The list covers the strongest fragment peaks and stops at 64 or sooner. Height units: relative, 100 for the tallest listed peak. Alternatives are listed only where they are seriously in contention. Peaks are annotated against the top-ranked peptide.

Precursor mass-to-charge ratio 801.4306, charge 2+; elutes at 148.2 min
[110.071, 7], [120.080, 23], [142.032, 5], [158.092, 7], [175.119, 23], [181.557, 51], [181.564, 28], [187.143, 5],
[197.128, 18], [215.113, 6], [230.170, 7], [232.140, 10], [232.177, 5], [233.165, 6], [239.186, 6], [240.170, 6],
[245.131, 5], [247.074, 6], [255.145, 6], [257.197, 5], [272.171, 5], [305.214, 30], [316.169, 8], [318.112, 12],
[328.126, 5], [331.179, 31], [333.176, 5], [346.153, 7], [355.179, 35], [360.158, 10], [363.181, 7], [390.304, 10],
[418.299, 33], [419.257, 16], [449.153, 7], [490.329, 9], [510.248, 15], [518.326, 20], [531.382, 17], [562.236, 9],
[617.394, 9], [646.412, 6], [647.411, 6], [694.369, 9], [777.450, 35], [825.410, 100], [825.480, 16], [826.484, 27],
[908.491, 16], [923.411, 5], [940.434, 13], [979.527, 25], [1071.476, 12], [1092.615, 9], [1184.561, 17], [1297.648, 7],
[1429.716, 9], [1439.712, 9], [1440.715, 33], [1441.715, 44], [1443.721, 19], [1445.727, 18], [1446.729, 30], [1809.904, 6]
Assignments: 175.119 -> y1, 232.140 -> y2, 363.181 -> y3, 510.248 -> y4, 694.369 -> y6, 825.410 -> y7, 940.434 -> y8, 1071.476 -> y9, 1184.561 -> y10, 418.299 -> b1, 531.382 -> b2, 777.450 -> b4, 908.491 -> b5, 979.527 -> b6, 1092.615 -> b7, 158.092 -> y1-NH3, 215.113 -> y2-NH3, 346.153 -> y3-NH3, 923.411 -> y8-NH3, 390.304 -> a1, 316.169 -> internal-MAL, 318.112 -> internal-DMA, 360.158 -> internal-LMD, 449.153 -> internal-MDMA, 120.080 -> Imm-F, 305.214 -> cleaved tag
Best candidate: [+304.2071]-LLMDMALFMGR
Conf.: high
Mass error: +0.2 ppm
Intensity explained: 46%
Bonds covered: 10 of 10
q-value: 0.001
Neutral mass: 1600.847 Da
Residues whose order the peaks leave open: none

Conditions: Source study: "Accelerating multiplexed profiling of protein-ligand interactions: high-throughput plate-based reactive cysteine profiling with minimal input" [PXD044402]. The sample material stems from Homo sapiens. Conditions of this sample: strain: HEK293T; material: cell lysate; extract: DBIA-labelled cysteine peptides, streptavidin enrichment. Protein cleavage by trypsin. Fragment spectra were generated by HCD and measured on Orbitrap Eclipse.